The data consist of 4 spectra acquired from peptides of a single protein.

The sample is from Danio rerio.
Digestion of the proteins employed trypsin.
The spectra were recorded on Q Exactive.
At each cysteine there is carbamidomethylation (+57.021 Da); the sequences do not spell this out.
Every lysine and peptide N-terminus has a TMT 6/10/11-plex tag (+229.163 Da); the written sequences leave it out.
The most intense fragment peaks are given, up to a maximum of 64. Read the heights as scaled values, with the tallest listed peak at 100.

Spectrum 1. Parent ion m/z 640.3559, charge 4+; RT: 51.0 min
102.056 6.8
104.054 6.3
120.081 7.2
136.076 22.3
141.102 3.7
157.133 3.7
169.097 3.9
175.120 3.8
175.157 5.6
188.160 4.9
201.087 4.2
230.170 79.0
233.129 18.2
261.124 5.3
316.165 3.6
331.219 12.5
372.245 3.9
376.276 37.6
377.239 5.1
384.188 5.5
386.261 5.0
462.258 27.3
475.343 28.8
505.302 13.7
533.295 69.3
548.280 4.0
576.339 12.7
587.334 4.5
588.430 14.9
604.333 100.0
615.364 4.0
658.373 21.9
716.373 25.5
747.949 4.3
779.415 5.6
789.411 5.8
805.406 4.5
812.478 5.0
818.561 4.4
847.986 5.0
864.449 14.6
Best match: TMAAPYAEEYKEQLVK
Match probability: 99%
Next best: nothing close
Peaks accounted for:
376.276 → y1
475.343 → y2
588.430 → y3
747.949 → y8^2
812.478 → y9^2
847.986 → y10^2
331.219 → b1
462.258 → b2
533.295 → b3
604.333 → b4
864.449 → b6
505.302 → a3
576.339 → a4
141.102 → int(AP-28)
169.097 → int(AP)
201.087 → int(AE)
233.129 → int(PY-28)
261.124 → int(PY)
615.364 → int(KEQ)
779.415 → int(EEYK)
102.056 → immonium E
104.054 → immonium M
136.076 → immonium Y
230.170 → intact tag

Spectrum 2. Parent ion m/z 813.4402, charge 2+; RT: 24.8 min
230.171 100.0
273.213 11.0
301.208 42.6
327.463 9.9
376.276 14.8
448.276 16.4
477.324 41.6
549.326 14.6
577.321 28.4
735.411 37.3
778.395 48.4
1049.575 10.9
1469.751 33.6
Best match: AFESNIEETK
Match probability: 99%
Next best: nothing close
Peaks accounted for:
376.276 → y1
477.324 → y2
735.411 → y4
1049.575 → y7
301.208 → b1
448.276 → b2
577.321 → b3
778.395 → b5
273.213 → a1
549.326 → a3
230.171 → intact tag

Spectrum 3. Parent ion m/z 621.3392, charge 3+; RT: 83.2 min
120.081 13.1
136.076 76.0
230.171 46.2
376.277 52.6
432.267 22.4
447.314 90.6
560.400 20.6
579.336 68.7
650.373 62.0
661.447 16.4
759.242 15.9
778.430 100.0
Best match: TTFAQMYETIAK
Match probability: 99%
Next best: nothing close
Peaks accounted for:
376.277 → y1
447.314 → y2
560.400 → y3
661.447 → y4
432.267 → b2
579.336 → b3
650.373 → b4
778.430 → b5
120.081 → immonium F
136.076 → immonium Y
230.171 → intact tag

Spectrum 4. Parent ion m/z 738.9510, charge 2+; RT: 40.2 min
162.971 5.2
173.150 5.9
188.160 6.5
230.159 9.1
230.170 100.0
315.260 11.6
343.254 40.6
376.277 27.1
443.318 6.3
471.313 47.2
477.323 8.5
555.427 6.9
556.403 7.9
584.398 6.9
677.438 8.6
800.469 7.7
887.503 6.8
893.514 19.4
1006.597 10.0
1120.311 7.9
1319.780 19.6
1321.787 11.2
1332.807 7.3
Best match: LQLSESLTK
Match probability: 99%
Next best: nothing close
Peaks accounted for:
376.277 → y1
477.323 → y2
677.438 → y4
893.514 → y6
1006.597 → y7
343.254 → b1
471.313 → b2
584.398 → b3
800.469 → b5
887.503 → b6
315.260 → a1
443.318 → a2
556.403 → a3
230.170 → intact tag

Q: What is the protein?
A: Apolipoprotein A-Ia (apoa1a, O42363).

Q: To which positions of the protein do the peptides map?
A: LQLSESLTK (64-72), AFESNIEETK (171-180), TMAAPYAEEYKEQLVK (203-218), TTFAQMYETIAK (247-258).

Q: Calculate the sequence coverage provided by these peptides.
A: The protein has 262 residues and they cover 47 of them (18%).